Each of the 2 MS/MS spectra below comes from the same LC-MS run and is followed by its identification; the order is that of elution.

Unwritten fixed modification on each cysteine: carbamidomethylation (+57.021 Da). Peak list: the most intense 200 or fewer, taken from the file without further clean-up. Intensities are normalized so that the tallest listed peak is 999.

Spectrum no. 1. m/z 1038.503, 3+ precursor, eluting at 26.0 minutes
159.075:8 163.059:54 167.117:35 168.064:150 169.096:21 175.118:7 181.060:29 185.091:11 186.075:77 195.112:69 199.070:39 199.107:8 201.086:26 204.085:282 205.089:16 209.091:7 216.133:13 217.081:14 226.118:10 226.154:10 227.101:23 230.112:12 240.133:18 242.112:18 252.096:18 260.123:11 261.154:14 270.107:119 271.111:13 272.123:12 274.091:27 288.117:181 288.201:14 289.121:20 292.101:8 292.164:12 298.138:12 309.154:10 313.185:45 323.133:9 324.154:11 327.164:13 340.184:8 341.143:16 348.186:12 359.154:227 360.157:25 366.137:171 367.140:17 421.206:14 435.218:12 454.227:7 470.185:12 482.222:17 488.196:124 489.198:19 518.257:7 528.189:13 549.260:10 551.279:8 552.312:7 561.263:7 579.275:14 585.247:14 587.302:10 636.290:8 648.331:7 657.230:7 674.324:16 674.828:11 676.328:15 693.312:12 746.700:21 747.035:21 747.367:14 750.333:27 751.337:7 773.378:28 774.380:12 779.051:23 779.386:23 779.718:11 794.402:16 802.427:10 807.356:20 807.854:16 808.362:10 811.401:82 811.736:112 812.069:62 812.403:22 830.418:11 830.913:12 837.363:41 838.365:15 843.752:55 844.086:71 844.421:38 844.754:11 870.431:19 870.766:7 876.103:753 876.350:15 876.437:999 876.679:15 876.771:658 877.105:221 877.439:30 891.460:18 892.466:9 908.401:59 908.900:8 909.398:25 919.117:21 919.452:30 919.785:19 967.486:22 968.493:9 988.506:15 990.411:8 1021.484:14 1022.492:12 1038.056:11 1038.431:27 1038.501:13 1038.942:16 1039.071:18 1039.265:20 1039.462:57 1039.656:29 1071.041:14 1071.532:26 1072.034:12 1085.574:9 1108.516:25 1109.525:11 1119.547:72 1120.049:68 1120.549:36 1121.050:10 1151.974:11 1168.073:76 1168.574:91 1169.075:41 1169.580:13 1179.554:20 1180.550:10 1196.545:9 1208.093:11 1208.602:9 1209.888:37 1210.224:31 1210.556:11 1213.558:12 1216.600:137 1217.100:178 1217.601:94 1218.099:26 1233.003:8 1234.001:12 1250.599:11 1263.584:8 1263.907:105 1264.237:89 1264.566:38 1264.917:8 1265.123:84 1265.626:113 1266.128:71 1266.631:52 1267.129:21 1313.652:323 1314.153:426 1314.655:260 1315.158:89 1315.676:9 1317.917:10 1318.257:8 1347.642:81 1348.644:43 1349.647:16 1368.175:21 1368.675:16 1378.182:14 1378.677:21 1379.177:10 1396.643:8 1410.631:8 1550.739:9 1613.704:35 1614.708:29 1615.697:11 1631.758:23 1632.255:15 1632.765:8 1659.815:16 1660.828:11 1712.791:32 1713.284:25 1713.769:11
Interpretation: [Acetyl]-SSAAEPPPPPPPESAPSKPAASIASGGSNSSNK (0.99)
Calculated monoisotopic mass: 3112.4949 Da; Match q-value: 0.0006; Order not fixed by the main ion series: S1-S2, P10-A15, P16-K18, N32-K33
Fragment assignments: 159.075 int(SA), 167.117 int(PP-CO), 169.096 int(AP), 185.091 int(PS), 195.112 int(PP), 199.070 b(2)-H2O, 199.107 int(EP-CO), 201.086 int(AE), 209.091 int(EP-H2O), 216.133 int(SK), 217.081 b(2), 226.154 int(KP), 227.101 int(EP), 230.112 int(SAA), 240.133 int(PAA), 260.123 a(3), 261.154 y(2), 270.107 b(3)-H2O, 271.111 b(3)-H2O iso1, 272.123 int(AAE), 288.117 b(3), 289.121 b(3) iso1, 292.164 int(PPP), 298.138 int(AEP), 313.185 int(PSK), 324.154 int(EPP), 327.164 int(PAAS), 341.143 b(4)-H2O, 348.186 y(3), 359.154 b(4), 360.157 b(4) iso1, 421.206 int(EPPP), 435.218 y(4), 470.185 b(5)-H2O, 482.222 int(PPESA), 488.196 b(5), 489.198 b(5) iso1, 518.257 int(PPPPE), 549.260 y(5), 552.312 int(PSKPAA), 579.275 int(PPPESA), 585.247 b(6), 636.290 y(6), 674.324 y(15) 2+, 674.828 y(15) 2+ iso1, 693.312 y(7), 750.333 y(8), 751.337 y(8) iso1, 773.378 y(17)-NH3 2+, 830.418 y(18) 2+, 830.913 y(18) 2+ iso1, 837.363 y(9), 838.365 y(9) iso1, 908.401 y(10), 909.398 y(10) iso1, 1021.484 y(11), 1022.492 y(11) iso1, 1038.501 precursor 3+, 1108.516 y(12), 1109.525 y(12) iso1, 1119.547 y(24) 2+, 1120.049 y(24) 2+ iso1, 1120.549 y(24) 2+ iso2, 1121.050 y(24) 2+ iso3, 1168.073 y(25) 2+, 1168.574 y(25) 2+ iso1, 1169.075 y(25) 2+ iso2, 1169.580 y(25) 2+ iso3, 1179.554 y(13), 1180.550 y(13) iso1, 1208.093 y(26)-NH3 2+, 1208.602 y(26)-NH3 2+ iso1, 1216.600 y(26) 2+, 1217.100 y(26) 2+ iso1, 1217.601 y(26) 2+ iso2, 1218.099 y(26) 2+ iso3, 1250.599 y(14), 1265.123 y(27) 2+, 1265.626 y(27) 2+ iso1, 1266.128 y(27) 2+ iso2, 1266.631 y(27) 2+ iso3, 1313.652 y(28) 2+, 1314.153 y(28) 2+ iso1, 1314.655 y(28) 2+ iso2, 1315.158 y(28) 2+ iso3, 1347.642 y(15), 1348.644 y(15) iso1, 1349.647 y(15) iso2, 1378.182 y(29) 2+, 1378.677 y(29) 2+ iso1, 1379.177 y(29) 2+ iso2, 1659.815 y(18), 1660.828 y(18) iso1

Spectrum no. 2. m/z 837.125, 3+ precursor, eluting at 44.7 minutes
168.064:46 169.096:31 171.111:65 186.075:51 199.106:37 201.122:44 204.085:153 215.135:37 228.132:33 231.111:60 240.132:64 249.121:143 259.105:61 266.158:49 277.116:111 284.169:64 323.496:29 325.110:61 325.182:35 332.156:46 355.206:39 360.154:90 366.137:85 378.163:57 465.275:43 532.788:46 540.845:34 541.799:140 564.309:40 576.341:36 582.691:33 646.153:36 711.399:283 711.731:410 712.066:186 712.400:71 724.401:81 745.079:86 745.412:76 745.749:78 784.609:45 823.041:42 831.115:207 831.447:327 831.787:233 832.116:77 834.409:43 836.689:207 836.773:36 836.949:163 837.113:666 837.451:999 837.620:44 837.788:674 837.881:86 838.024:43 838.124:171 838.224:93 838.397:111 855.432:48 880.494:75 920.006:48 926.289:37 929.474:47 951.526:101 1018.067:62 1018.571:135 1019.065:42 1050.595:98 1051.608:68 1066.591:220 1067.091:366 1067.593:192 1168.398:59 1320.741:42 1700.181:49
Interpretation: EFTPPVQAAYQKVVAGVANALAHK (0.90)
Calculated monoisotopic mass: 2508.3489 Da; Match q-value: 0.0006; Order not fixed by the main ion series: E1-F2, P5-V6, Q7-V13, G16-V17, A18-L21, H23-K24
Fragment assignments: 228.132 int(VAG), 249.121 a(2), 259.105 b(2)-H2O, 266.158 y(2)-H2O, 277.116 b(2), 284.169 y(2), 325.182 int(PVQ), 355.206 y(3), 360.154 b(3)-H2O, 378.163 b(3), 564.309 int(PPVQAA), 711.399 y(21) 3+, 711.731 y(21) 3+ iso1, 712.066 y(21) 3+ iso2, 712.400 y(21) 3+ iso3, 724.401 y(7), 745.079 y(22) 3+, 745.412 y(22) 3+ iso1, 745.749 y(22) 3+ iso2, 831.115 precursor-H2O 3+, 831.447 precursor-H2O 3+ iso1, 831.787 precursor-H2O 3+ iso2, 832.116 precursor-H2O 3+ iso3, 837.113 precursor 3+, 837.451 precursor 3+ iso1, 837.788 precursor 3+ iso2, 838.124 precursor 3+ iso3, 880.494 y(9), 920.006 y(18) 2+, 951.526 y(10), 1018.067 y(20) 2+, 1018.571 y(20) 2+ iso1, 1019.065 y(20) 2+ iso2, 1050.595 y(11), 1051.608 y(11) iso1, 1066.591 y(21) 2+, 1067.091 y(21) 2+ iso1, 1067.593 y(21) 2+ iso2

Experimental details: Protease: trypsin. The technique used to fragment the peptides was HCD.